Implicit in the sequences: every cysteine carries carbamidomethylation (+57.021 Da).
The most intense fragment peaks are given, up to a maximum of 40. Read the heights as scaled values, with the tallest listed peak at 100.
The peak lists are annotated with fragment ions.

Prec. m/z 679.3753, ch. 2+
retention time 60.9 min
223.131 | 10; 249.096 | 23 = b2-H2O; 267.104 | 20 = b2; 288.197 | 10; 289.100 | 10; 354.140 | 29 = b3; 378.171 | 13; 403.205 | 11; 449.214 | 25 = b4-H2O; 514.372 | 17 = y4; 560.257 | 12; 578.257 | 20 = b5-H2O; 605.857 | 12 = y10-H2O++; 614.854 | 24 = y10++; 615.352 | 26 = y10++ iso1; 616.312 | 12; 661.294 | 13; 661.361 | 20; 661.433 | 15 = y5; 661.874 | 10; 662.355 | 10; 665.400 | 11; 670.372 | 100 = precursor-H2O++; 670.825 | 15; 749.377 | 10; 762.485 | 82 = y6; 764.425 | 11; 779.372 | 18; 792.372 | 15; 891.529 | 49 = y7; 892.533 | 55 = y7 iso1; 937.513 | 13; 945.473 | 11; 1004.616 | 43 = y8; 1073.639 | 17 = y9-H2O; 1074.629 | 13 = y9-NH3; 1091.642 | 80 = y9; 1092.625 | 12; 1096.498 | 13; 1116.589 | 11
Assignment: EHSIETFLILR (99%)
Modifications: none
Chemical formula: C62H100N16O18
Theoretical neutral mass: 1356.7402 Da
Share of listed intensity explained: 70%
Backbone bonds with an ion: 7 of 10
Protein match: Adenylate cyclase type 5 (ADCY5, O95622)
Species: Homo sapiens
Order not shown by the fragments: L8-R11

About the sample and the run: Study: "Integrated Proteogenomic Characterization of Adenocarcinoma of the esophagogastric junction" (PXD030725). Organism: Homo sapiens. The sample: material: esophagogastric junction tissue. The proteins underwent trypsin digestion. Measurements were performed with autoflex as the instrument.